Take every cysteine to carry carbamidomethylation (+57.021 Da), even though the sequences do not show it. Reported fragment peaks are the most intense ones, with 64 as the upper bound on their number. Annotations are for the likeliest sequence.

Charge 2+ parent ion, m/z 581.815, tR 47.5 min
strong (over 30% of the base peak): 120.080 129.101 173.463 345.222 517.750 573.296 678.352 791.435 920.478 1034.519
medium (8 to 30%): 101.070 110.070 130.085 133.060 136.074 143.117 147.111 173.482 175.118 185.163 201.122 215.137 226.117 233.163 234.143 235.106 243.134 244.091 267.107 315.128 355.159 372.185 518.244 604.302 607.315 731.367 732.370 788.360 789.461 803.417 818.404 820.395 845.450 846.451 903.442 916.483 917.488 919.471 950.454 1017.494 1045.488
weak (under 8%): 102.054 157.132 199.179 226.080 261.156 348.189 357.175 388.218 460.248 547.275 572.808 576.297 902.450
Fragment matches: 102.054 = immonium E; 120.080 = immonium F; 175.118 = y1; 215.137 = internal EL-CO; 226.080 = internal NE-H2O; 226.117 = b2-NH3; 243.134 = internal EL; 244.091 = internal NE; 345.222 = y3; 355.159 = b3-NH3; 357.175 = internal NEL; 372.185 = b3; 460.248 = y4; 572.808 = precursor-H2O²⁺; 573.296 = precursor-NH3²⁺; 607.315 = y5; 678.352 = y6; 791.435 = y7; 818.404 = b7; 903.442 = y8-NH3; 920.478 = y8; 1017.494 = y9-NH3; 1034.519 = y9
Best candidate: KNELAFDGLR
Match confidence: 99%
Modified residues: none; Elemental formula: C51H83N15O16; Monoisotopic mass: 1161.6142 Da; Share of listed intensity explained: 49%; Bond coverage: 8 of 9; Precursor neutral mass: 1161.615 Da; Order taken from the database: G8-L9

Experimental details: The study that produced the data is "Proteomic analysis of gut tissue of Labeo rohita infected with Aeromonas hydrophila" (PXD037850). organism=Labeo rohita. Sample details: material: intestine tissue; treatment: vehicle (PBS injection); time: 48 hours post infection. Proteins were digested with trypsin. Run on Orbitrap Fusion, fragmented with HCD.